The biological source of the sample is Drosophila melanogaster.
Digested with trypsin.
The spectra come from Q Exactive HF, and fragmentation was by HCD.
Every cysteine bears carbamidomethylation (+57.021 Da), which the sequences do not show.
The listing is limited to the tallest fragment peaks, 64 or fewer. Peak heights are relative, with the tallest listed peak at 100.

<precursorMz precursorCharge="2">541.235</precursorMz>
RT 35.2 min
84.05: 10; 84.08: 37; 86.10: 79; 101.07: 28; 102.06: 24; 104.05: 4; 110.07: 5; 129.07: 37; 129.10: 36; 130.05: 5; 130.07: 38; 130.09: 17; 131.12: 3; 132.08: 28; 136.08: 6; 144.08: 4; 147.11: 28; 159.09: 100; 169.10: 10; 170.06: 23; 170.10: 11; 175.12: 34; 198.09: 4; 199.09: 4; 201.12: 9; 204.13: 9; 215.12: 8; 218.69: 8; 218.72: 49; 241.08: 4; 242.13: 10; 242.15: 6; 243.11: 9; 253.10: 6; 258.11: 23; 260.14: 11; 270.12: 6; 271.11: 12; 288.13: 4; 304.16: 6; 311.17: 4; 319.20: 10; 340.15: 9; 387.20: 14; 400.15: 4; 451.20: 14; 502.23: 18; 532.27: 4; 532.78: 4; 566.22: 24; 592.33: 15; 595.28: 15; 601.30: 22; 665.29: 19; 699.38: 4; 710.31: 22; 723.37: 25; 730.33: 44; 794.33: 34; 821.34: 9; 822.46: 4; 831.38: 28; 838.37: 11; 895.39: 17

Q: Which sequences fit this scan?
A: WTEVDM[Oxidation]ER, probability 99%

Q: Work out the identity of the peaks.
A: Imm-W at 159.09, y6-CH4SO at 730.33, y1 at 175.12, y6 at 794.33, y7-CH4SO at 831.38, Imm-E at 102.06, y4 at 566.22, y5-CH4SO at 601.30, y5 at 665.29, y4-CH4SO at 502.23, y7 at 895.39, y3 at 451.20, y3-CH4SO at 387.20, a2 at 260.14, Imm-E-H2O at 84.05, b2-H2O at 270.12, y2 at 304.16, b2 at 288.13, Imm-M at 104.05

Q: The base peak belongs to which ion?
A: m/z 159.09 is identified as Imm-W, representing the immonium ion of tryptophan.

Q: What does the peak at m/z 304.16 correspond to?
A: m/z 304.16 represents y2, namely the last 2 residues (ER), charge 1+.